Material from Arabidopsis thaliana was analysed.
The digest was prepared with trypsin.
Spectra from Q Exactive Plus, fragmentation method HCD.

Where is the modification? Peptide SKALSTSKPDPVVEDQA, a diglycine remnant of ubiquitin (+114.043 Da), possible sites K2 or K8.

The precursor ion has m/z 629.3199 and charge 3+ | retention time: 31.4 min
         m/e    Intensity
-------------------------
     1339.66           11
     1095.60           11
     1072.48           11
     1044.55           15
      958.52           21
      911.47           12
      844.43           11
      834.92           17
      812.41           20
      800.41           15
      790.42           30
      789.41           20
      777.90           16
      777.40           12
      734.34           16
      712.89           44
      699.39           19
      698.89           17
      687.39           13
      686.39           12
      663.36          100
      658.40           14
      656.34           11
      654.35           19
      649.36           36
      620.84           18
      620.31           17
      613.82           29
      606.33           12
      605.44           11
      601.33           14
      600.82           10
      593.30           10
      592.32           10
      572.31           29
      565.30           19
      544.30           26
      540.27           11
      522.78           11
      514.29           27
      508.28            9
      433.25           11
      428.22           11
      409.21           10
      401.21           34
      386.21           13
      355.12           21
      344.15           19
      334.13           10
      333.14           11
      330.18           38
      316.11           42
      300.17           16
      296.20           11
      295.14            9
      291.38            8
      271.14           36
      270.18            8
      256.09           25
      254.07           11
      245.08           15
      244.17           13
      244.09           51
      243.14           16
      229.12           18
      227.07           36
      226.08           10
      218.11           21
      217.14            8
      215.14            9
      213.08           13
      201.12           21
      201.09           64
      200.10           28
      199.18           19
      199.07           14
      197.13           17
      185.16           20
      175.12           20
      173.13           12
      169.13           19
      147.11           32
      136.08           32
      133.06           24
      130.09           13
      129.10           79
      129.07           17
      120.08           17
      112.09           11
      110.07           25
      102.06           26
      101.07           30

With the modification on K2 there is a fit to b2 at 330.18, b3 at 401.21 and b4 at 514.29; with it on K8 there is not. The modified residue is K2: SK(+114.04)ALSTSKPDPVVEDQA.

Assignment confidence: 0.99
Assignments: Imm-Q 101.07 | Imm-E 102.06 | y2-H2O 200.10 | y2-NH3 201.09 | y2 218.11 | int. PVV 296.20 | y3-NH3 316.11 | b2 330.18 | y3 333.14 | int. VED 344.15 | b7-H2O(2+) 386.21 | b3 401.21 | b4 514.29 | y10-H2O(2+) 540.27 | b10(2+) 565.30 | b5 601.33 | b11(2+) 613.82 | b12-H2O(2+) 654.35 | b12(2+) 663.36 | b13(2+) 712.89 | b14(2+) 777.40 | b14(2+) M+1 777.90 | b7 789.41 | b15(2+) 834.92